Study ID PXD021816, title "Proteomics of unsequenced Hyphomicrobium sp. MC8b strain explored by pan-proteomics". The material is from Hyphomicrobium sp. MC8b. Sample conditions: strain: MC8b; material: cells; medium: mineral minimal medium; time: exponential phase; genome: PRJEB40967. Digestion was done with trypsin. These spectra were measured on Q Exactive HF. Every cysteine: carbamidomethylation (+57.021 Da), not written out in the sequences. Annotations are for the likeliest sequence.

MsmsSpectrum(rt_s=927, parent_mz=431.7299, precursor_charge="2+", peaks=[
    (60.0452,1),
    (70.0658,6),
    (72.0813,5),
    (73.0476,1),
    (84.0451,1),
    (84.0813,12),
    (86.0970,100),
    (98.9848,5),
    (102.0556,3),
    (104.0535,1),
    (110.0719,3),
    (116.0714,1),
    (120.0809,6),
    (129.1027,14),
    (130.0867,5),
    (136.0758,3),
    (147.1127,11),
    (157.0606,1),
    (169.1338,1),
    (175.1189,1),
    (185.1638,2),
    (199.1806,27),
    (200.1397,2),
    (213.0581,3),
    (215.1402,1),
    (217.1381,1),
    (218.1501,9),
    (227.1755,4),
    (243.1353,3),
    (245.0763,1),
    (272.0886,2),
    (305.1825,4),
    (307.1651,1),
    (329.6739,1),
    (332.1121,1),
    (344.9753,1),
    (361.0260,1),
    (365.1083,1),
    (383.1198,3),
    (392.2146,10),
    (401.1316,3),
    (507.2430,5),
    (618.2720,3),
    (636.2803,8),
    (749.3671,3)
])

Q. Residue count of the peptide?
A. Length: 8 residues.

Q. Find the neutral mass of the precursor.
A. 861.445 Da [(m/z − 1.00728) × 2].

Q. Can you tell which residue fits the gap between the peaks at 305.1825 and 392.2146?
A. The peaks are 87.0321 apart, matching serine (S) with residue mass 87.0320.

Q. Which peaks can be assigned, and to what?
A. 147.1127 = y1 | 218.1501 = y2 | 305.1825 = y3 | 392.2146 = y4 | 507.2430 = y5 | 636.2803 = y6 | 749.3671 = y7 | 227.1755 = b2 | 129.1027 = y1-H2O | 130.0867 = y1-NH3 | 200.1397 = y2-H2O | 618.2720 = y6-H2O | 199.1806 = a2 | 215.1402 = internal-LE-CO | 243.1353 = internal-LE | 245.0763 = internal-ED | 60.0452 = imm. S | 84.0451 = imm. E-H2O | 84.0813 = imm. K-NH3 | 86.0970 = imm. L/I | 102.0556 = imm. E

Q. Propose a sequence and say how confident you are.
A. LLEDSSAK
P(correct): 0.99

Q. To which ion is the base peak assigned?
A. At m/z 86.0970 the ion is imm. L/I, which denotes the immonium ion of leucine or isoleucine.